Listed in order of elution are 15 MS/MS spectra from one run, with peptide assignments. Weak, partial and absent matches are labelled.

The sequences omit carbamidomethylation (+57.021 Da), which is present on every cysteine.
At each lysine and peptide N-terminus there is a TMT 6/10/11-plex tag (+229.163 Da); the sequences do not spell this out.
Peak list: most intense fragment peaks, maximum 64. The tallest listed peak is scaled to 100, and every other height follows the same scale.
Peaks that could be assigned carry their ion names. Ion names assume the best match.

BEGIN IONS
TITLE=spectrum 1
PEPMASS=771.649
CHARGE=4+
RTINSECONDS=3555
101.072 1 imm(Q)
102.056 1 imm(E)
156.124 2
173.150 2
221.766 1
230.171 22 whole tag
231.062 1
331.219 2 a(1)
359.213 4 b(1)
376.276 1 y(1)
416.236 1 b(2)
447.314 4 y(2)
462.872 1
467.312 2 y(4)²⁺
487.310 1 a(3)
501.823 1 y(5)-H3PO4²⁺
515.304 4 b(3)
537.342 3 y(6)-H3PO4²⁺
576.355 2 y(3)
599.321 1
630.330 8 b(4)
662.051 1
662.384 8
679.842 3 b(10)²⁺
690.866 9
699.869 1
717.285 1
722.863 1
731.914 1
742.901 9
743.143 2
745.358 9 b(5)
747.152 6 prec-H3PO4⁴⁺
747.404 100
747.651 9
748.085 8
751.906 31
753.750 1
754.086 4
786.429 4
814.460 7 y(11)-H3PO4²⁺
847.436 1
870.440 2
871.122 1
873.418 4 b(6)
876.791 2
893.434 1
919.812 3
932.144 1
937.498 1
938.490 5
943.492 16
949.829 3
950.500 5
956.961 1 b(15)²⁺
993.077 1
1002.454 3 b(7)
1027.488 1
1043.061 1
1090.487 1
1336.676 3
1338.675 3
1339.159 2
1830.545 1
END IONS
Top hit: EGVDDQESLRPSNQQAS(ph)KEAK 98%
From protein: Secretogranin-1 (Chgb, P16014) | Species: Mus musculus | Precursor neutral mass: 3082.567 Da

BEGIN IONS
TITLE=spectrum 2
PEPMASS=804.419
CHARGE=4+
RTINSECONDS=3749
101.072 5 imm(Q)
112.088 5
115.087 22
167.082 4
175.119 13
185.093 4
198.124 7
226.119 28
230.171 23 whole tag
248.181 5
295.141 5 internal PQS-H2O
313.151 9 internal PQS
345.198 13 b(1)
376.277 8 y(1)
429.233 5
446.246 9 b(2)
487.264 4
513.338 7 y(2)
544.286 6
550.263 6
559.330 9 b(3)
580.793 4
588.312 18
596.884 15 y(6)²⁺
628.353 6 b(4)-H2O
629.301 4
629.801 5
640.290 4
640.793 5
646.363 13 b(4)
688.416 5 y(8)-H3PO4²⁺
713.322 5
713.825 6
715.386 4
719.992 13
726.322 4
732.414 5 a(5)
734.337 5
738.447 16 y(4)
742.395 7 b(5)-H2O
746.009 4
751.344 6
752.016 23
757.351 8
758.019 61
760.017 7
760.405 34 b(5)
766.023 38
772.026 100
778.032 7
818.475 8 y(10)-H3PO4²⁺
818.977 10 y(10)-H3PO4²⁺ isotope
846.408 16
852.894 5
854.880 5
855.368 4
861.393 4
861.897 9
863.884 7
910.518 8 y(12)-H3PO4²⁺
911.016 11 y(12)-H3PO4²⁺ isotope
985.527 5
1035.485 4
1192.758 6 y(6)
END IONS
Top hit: DTLSNPQSPQPSPYNS(ph)PKPQHK 98%
From protein: E3 ubiquitin-protein ligase NEDD4-like (Nedd4l, Q8CFI0) | Species: Mus musculus | Precursor neutral mass: 3213.647 Da

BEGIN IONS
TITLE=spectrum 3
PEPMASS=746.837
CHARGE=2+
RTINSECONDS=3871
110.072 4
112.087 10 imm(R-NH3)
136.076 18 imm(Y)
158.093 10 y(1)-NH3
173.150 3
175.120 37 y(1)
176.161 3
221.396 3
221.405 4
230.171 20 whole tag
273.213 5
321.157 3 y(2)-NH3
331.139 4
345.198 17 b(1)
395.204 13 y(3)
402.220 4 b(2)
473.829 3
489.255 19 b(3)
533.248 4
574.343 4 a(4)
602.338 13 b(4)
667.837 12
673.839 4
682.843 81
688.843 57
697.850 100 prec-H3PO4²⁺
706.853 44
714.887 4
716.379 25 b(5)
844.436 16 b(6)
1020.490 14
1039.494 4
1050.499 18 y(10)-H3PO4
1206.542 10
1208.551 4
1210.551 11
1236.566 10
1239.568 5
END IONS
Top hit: DGSLNQSS(ph)GYR 75% or DGSLNQS(ph)SGYR 20%
The site of the modification is ambiguous.
From protein: Tyrosine-protein kinase Fyn (Fyn, P39688) | Species: Mus musculus | Precursor neutral mass: 1491.659 Da

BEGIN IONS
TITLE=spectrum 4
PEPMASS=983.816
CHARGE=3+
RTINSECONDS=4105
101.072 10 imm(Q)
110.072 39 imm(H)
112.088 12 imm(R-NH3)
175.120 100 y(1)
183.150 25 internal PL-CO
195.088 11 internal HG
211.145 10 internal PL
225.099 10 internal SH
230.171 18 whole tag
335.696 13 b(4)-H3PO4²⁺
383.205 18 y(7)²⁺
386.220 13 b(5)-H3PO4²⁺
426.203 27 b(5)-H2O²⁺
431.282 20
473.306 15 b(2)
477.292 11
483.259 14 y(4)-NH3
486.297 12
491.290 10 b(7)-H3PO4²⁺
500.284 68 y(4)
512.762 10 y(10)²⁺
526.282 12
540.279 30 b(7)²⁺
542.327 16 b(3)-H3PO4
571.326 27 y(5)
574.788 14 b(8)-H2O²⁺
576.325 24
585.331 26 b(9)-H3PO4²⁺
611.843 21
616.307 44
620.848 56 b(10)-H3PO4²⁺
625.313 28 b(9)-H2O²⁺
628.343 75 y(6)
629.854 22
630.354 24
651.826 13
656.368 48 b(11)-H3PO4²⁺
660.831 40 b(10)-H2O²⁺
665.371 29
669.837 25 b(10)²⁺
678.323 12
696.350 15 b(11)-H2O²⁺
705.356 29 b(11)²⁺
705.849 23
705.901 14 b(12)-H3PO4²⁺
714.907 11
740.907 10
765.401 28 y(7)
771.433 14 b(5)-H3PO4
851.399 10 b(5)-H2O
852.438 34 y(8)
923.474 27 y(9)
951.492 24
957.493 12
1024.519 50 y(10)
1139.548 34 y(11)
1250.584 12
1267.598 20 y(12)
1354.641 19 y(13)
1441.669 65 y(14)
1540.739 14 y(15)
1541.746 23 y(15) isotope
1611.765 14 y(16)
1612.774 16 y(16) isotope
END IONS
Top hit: SRS(ph)QTPLSTAAVSSQDTASHGAPLDR 80% or S(ph)RSQTPLSTAAVSSQDTASHGAPLDR 10%
The site of the modification is ambiguous.
From protein: Regulating synaptic membrane exocytosis protein 1 (Rims1, Q99NE5) | Species: Mus musculus | Precursor neutral mass: 2948.426 Da

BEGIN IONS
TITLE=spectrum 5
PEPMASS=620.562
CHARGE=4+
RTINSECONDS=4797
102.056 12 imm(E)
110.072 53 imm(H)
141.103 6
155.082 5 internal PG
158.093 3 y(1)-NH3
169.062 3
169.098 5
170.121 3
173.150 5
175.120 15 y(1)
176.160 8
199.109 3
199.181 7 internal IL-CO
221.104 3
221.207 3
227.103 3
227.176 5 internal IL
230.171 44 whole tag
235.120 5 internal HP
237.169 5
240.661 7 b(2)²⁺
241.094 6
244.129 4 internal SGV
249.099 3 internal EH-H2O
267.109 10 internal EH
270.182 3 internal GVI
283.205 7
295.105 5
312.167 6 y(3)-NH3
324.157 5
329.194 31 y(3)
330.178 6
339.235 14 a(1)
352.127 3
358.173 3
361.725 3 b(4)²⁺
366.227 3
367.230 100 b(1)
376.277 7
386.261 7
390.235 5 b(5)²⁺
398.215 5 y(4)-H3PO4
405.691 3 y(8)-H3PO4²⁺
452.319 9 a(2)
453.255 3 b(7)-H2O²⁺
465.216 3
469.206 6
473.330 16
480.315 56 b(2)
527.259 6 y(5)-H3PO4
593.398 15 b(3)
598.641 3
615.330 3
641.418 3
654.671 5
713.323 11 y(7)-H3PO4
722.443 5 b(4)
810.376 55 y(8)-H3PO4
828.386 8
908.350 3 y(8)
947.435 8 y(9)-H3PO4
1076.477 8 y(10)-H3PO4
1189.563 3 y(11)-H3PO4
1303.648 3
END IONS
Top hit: HILEGGSGVIIEHPGEES(ph)PGR 99%
From protein: Protein FAM171B (Fam171b, Q14CH0) | Species: Mus musculus | Precursor neutral mass: 2478.219 Da

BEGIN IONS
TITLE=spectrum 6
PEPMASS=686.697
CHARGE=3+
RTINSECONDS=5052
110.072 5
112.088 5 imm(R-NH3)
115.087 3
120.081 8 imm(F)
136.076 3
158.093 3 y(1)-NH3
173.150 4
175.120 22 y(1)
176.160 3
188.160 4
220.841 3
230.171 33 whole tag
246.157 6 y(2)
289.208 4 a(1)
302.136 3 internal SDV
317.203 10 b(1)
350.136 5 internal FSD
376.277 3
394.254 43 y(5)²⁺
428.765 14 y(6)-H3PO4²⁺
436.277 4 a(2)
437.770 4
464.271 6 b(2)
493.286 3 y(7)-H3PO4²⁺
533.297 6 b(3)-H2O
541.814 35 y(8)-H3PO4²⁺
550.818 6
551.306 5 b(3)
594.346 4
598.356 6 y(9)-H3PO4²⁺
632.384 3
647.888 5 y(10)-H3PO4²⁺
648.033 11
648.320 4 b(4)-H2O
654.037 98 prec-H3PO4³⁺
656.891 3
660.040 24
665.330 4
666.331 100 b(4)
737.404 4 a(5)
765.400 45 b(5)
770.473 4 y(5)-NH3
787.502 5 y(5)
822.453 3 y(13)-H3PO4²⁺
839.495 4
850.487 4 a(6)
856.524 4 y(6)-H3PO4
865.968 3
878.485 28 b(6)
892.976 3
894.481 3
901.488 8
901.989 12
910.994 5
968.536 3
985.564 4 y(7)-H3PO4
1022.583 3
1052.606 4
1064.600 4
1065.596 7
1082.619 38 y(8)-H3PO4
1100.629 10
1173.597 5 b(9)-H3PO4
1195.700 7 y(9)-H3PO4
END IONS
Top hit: SFSDVLPES(ph)PKSAR 99%
From protein: GTPase-activating Rap/Ran-GAP domain-like protein 3 (Garnl3, Q3V0G7) | Species: Mus musculus | Precursor neutral mass: 2057.069 Da

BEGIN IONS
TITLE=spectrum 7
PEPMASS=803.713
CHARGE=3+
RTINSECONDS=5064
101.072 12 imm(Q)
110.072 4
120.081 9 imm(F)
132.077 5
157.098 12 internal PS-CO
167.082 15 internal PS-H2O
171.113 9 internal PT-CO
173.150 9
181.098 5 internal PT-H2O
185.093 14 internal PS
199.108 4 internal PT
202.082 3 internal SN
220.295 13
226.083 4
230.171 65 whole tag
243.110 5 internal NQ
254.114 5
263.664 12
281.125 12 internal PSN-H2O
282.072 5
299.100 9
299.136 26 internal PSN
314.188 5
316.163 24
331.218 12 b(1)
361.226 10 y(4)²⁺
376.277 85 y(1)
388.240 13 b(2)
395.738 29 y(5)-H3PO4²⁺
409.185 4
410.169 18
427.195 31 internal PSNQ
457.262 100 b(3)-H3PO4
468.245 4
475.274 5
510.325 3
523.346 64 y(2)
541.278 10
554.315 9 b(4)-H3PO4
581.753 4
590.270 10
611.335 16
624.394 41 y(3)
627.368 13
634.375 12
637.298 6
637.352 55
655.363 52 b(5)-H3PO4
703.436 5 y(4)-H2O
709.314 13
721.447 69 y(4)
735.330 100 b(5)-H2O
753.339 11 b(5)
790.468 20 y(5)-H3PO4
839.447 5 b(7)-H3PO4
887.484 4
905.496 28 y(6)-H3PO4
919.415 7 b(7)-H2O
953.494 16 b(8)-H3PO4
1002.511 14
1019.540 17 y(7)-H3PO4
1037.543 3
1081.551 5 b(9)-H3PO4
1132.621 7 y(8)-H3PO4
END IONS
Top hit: TGS(ph)PTPSNQLNDS(ph)PTFK 90% or TGSPT(ph)PSNQLNDS(ph)PTFK 5%
The site of the modification is ambiguous.
From protein: Histone-lysine N-methyltransferase SETD2 (Setd2, E9Q5F9) | Species: Mus musculus | Precursor neutral mass: 2408.117 Da

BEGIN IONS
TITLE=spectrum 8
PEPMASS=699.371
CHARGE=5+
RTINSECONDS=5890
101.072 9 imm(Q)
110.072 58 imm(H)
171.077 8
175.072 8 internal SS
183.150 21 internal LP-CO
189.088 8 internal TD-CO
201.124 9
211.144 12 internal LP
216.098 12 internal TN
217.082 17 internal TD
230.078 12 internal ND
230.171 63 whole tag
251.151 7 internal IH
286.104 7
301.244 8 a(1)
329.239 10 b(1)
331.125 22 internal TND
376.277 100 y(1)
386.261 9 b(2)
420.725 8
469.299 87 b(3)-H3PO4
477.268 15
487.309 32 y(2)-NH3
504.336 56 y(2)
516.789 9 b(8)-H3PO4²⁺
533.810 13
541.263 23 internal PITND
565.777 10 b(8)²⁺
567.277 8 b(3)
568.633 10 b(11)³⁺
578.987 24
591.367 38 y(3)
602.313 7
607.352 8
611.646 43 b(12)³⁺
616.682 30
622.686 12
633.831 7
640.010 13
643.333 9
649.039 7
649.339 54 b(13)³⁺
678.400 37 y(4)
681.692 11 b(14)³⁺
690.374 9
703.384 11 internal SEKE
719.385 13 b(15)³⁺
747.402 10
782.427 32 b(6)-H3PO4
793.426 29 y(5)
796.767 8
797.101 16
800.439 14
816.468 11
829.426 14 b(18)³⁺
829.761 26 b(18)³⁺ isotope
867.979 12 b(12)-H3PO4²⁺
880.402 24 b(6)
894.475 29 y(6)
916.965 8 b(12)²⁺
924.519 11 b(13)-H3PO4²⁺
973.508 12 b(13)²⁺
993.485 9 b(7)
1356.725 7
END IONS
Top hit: VGT(ph)PTDIHSEKELPITNDITDSSQK 99%
From protein: Ankyrin-2 (Ank2, Q8C8R3) | Species: Mus musculus | Precursor neutral mass: 3491.819 Da

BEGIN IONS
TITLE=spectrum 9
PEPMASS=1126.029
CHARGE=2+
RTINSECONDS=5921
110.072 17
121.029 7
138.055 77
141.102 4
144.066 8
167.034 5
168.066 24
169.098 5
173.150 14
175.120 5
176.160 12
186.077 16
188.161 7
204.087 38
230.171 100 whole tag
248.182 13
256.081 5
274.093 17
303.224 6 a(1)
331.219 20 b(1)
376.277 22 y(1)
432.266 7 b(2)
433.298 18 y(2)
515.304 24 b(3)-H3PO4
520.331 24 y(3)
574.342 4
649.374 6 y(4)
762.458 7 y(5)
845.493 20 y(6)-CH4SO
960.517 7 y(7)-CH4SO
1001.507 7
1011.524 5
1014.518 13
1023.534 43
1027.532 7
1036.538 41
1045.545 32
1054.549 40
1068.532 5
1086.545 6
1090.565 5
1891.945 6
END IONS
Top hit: TTT(ph)NEELEDM(ox)LESGK 98%
From protein: Syntaxin-1B (Stx1b, P61264) | Species: Mus musculus | Precursor neutral mass: 2250.043 Da

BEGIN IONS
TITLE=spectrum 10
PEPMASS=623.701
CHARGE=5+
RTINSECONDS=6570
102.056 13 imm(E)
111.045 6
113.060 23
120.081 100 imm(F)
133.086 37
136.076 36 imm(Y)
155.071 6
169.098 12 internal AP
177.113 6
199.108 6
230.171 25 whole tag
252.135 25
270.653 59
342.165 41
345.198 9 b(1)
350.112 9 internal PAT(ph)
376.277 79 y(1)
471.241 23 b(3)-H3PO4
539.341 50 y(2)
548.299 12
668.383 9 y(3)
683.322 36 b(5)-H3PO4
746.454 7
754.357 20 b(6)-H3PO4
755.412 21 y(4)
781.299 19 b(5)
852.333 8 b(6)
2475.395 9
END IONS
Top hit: DGS(ph)PDAPAT(ph)PEKEEVAFSEYK 90%
From protein: Microtubule-associated protein 2 (Map2, P20357) | Species: Mus musculus | Precursor neutral mass: 3113.469 Da

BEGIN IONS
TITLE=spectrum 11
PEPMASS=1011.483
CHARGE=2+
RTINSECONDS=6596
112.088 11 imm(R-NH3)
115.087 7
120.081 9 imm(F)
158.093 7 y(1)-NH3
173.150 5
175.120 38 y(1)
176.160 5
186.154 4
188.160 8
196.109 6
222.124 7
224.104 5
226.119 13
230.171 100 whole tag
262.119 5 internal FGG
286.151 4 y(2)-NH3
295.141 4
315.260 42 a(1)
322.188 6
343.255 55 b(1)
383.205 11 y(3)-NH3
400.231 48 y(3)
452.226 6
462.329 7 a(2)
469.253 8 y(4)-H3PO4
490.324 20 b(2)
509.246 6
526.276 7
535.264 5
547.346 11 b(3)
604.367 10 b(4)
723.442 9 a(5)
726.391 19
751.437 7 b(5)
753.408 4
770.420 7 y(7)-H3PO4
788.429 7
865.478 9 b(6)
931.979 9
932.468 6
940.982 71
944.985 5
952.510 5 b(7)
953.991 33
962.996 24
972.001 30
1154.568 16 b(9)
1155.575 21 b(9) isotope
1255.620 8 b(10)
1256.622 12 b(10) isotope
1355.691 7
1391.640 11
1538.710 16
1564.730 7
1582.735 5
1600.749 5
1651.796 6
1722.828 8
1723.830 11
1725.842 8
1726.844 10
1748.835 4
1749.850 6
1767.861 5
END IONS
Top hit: LFGGFNSSDTVTS(ph)PQR 98%
From protein: Proto-oncogene tyrosine-protein kinase Src (Src, P05480) | Species: Mus musculus | Precursor neutral mass: 2020.951 Da

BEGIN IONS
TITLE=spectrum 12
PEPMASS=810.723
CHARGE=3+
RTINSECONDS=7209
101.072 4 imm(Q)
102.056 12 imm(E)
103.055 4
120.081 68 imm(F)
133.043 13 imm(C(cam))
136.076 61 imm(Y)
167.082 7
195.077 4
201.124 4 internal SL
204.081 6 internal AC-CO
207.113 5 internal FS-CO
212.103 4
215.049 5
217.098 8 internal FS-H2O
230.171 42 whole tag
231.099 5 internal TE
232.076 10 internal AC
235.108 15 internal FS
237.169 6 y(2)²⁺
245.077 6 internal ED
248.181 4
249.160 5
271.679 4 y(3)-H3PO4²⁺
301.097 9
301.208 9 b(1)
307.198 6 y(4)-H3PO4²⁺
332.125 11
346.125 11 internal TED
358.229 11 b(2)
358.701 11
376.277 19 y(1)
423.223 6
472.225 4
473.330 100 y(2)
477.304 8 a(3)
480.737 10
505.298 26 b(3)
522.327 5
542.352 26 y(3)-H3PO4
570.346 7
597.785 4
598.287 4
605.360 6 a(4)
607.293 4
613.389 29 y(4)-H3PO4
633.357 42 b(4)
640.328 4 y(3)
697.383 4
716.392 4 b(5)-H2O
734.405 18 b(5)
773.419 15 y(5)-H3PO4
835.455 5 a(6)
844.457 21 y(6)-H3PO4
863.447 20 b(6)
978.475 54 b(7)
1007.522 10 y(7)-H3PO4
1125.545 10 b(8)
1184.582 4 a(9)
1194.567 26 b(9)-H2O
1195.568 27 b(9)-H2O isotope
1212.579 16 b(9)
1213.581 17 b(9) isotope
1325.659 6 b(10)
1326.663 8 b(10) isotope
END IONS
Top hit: AGFQTEDFSLYACAS(ph)PK 99%
From protein: Serine/threonine-protein kinase B-raf (Braf, P28028) | Species: Mus musculus | Precursor neutral mass: 2429.147 Da

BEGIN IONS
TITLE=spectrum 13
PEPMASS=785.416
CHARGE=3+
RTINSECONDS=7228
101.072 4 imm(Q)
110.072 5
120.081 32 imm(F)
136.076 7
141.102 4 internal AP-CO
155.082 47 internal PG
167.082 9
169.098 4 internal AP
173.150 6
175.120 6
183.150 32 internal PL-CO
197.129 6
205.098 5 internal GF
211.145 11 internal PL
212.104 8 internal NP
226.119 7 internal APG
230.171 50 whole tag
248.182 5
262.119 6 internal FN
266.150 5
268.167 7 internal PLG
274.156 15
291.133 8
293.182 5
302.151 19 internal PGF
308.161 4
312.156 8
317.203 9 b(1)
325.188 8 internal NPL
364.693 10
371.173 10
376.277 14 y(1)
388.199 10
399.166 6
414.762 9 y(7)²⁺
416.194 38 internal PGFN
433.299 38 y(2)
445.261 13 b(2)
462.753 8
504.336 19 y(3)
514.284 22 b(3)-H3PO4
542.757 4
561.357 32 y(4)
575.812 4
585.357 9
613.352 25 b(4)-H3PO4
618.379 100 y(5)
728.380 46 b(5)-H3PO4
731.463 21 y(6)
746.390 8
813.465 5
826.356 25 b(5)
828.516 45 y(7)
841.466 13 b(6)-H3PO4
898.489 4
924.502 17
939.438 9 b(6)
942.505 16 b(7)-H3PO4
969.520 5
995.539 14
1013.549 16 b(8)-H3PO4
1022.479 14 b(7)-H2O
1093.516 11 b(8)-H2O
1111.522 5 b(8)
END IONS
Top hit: SQS(ph)VDITAPGFNPLGGAGK 99%
From protein: Oxidation resistance protein 1 (Oxr1, Q4KMM3) | Species: Mus musculus | Precursor neutral mass: 2353.226 Da

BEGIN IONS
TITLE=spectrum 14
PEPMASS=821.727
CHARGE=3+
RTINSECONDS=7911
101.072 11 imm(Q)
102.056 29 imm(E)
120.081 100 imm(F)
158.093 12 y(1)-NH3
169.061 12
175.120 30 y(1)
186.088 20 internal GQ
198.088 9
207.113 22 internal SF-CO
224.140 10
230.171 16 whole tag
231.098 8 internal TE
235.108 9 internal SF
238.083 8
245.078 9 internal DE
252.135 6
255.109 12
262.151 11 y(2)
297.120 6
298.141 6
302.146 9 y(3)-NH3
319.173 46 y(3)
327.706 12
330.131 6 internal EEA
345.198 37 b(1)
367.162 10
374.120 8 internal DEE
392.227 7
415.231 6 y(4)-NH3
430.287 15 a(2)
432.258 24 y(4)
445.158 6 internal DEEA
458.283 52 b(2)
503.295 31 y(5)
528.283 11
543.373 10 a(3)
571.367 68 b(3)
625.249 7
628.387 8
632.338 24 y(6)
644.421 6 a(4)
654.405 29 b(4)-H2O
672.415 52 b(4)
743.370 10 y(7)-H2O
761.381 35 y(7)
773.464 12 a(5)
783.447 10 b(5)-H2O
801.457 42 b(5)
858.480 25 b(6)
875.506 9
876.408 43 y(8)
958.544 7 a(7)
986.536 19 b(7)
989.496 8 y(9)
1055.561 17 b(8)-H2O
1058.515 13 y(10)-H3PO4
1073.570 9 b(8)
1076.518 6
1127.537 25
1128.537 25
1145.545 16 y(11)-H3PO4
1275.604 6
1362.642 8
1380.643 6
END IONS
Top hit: DLLTEGQSFSS(ph)LDEEALGSR 45% or DLLTEGQSFS(ph)SLDEEALGSR 45%
The site of the modification is ambiguous.
From protein: Phosphatidylinositol 4-phosphate 5-kinase type-1 beta (Pip5k1b, P70181) | Species: Mus musculus | Precursor neutral mass: 2462.159 Da

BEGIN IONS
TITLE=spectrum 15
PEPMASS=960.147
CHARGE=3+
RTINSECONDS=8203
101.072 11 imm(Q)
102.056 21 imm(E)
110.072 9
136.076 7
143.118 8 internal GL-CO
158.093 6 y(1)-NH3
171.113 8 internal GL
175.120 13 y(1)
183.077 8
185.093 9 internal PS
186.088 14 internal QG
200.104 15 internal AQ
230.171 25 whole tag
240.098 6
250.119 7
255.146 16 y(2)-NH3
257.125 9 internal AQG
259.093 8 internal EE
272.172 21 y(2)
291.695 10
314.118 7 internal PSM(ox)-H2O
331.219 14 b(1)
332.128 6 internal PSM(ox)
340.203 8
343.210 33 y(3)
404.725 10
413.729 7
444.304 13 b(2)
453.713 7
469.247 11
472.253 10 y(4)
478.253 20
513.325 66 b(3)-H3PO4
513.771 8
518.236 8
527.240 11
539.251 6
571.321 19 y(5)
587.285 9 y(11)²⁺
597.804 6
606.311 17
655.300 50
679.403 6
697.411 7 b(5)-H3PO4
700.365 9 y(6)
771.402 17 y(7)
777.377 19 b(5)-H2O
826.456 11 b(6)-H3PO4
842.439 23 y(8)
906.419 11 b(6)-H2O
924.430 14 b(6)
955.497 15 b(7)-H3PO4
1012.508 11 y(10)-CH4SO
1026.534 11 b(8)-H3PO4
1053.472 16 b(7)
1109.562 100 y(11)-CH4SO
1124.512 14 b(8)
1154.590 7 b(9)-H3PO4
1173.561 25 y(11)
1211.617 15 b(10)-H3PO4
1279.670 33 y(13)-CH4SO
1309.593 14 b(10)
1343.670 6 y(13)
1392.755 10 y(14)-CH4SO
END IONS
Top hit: TLS(ph)PSEEAQGLLGLPSM(ox)AAEVEAPR 99%
From protein: 3',5'-cyclic-AMP phosphodiesterase 4A (Pde4a, O89084) | Species: Mus musculus | Precursor neutral mass: 2877.419 Da

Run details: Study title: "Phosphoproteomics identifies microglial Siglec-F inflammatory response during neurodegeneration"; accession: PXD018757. Biological source: Mus musculus. Conditions of this sample: method: TMT labelled, phosphopeptide enrichment, LC-MS/MS. For digestion, trypsin was used. Fragmentation type: HCD.